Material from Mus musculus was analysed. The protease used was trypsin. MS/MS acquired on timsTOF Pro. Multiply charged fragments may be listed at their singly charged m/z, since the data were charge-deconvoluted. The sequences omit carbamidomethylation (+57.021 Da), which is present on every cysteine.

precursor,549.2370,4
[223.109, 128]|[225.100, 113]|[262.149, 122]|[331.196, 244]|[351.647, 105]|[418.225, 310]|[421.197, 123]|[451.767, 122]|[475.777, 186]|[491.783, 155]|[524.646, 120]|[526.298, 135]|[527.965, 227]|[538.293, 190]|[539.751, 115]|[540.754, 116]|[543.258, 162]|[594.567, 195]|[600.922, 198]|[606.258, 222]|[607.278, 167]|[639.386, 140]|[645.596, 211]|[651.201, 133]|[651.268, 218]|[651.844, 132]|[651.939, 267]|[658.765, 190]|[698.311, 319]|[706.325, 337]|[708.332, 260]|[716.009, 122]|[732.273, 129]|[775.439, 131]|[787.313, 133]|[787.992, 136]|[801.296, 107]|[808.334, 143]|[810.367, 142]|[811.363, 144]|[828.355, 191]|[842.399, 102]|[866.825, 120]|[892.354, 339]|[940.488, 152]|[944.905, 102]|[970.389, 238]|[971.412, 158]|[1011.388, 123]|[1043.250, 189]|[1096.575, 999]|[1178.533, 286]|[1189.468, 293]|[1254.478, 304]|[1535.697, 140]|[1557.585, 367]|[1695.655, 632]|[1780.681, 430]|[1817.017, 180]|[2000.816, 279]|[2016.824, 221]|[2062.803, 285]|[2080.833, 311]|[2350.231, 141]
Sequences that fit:
#1 LEAVSHTSDM[Oxidation]HCGYGDSPSK	very likely, 90%
Calculated monoisotopic mass: 2192.9103 Da
Precursor error: +3.9 ppm
Share of listed intensity explained: 22%
Species: Mus musculus
Order not shown by the fragments: A3-V4, S5-H6, T7-D9, M10-H11, G13-D16, P18-K20
Annotated peaks:
m/z 331.196: y3
m/z 418.225: y4
m/z 594.567: y16+++
m/z 651.268: y18+++
m/z 810.367: y8
m/z 811.363: y8 isotope
m/z 970.389: y9
m/z 1254.478: y11
m/z 1557.585: y14
m/z 2016.824: y19-CH4SO
m/z 2062.803: y19-H2O
m/z 2080.833: y19